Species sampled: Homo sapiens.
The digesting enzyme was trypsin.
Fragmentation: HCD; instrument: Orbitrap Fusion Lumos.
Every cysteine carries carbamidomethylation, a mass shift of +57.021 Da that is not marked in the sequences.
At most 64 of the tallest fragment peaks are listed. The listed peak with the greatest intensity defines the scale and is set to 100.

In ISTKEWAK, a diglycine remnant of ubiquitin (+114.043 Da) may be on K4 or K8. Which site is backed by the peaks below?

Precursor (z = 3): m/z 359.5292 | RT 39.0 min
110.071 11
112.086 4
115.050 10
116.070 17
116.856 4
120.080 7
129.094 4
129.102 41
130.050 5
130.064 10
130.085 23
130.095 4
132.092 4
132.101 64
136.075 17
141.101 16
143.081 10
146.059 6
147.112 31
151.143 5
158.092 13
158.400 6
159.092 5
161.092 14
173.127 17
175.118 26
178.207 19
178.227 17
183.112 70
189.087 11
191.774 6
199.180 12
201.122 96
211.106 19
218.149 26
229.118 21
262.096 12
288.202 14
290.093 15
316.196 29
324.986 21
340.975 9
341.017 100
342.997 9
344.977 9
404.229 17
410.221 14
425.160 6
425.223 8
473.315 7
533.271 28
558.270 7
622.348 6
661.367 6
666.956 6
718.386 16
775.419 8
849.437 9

The modification is on K4: ISTK(gg)EWAK. Take y1 at 147.112, y2 at 218.149 and y4 at 533.271: this evidence fits K4 and not K8.

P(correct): 99%
Fragment ions: y1-H2O = 129.102, y1-NH3 = 130.085, y1 = 147.112, W immonium = 159.092, a2 = 173.127, b2-H2O = 183.112, b2 = 201.122, y2 = 218.149, y3 = 404.229, y4 = 533.271